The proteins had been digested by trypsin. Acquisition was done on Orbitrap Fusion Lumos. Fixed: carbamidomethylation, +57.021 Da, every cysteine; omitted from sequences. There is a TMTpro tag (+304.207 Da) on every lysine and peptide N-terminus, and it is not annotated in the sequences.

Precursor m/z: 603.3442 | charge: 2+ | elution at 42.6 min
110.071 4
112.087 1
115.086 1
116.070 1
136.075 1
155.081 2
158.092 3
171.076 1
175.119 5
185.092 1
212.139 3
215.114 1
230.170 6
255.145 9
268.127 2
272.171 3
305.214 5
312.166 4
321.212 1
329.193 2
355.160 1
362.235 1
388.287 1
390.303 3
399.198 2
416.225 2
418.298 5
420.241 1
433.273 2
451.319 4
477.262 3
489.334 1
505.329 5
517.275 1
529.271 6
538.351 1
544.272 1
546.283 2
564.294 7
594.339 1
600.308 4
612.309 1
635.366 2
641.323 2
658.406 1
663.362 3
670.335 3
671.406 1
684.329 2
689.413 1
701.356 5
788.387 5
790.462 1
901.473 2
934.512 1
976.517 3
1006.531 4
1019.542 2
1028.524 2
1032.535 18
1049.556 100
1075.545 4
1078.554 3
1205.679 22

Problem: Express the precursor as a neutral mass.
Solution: 1204.674 Da, which is the difference m/z − 1.00728 multiplied by 2.

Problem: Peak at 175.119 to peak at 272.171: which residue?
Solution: The spacing of 97.052 matches proline (P), whose residue mass is 97.053.

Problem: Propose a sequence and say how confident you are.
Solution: LSPSTSGPR
How sure: 0.99

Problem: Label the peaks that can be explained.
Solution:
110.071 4 unknown
112.087 1 R-NH3 immonium
115.086 1 unknown
116.070 1 unknown
136.075 1 unknown
155.081 2 unknown
158.092 3 y1-NH3
171.076 1 unknown
175.119 5 y1
185.092 1 unknown
212.139 3 unknown
215.114 1 unknown
230.170 6 unknown
255.145 9 y2-NH3
268.127 2 unknown
272.171 3 y2
305.214 5 tag ion
312.166 4 y3-NH3
321.212 1 unknown
329.193 2 y3
355.160 1 unknown
362.235 1 unknown
388.287 1 unknown
390.303 3 a1
399.198 2 y4-NH3
416.225 2 y4
418.298 5 b1
420.241 1 unknown
433.273 2 unknown
451.319 4 unknown
477.262 3 unknown
489.334 1 unknown
505.329 5 b2
517.275 1 y5
529.271 6 unknown
538.351 1 unknown
544.272 1 unknown
546.283 2 unknown
564.294 7 unknown
594.339 1 precursor-H2O++
600.308 4 unknown
612.309 1 unknown
635.366 2 unknown
641.323 2 unknown
658.406 1 unknown
663.362 3 unknown
670.335 3 unknown
671.406 1 b4-H2O
684.329 2 y7-NH3
689.413 1 b4
701.356 5 y7
788.387 5 y8
790.462 1 b5
901.473 2 unknown
934.512 1 b7
976.517 3 unknown
1006.531 4 unknown
1019.542 2 unknown
1028.524 2 unknown
1032.535 18 unknown
1049.556 100 unknown
1075.545 4 unknown
1078.554 3 unknown
1205.679 22 precursor

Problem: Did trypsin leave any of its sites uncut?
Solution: No.

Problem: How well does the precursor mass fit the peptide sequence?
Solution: Expected m/z 603.3441; deviation +0.2 ppm.

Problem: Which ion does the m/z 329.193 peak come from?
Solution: m/z: 329.193 | Ion: y3 | Description: the last 3 residues (GPR), charge 1+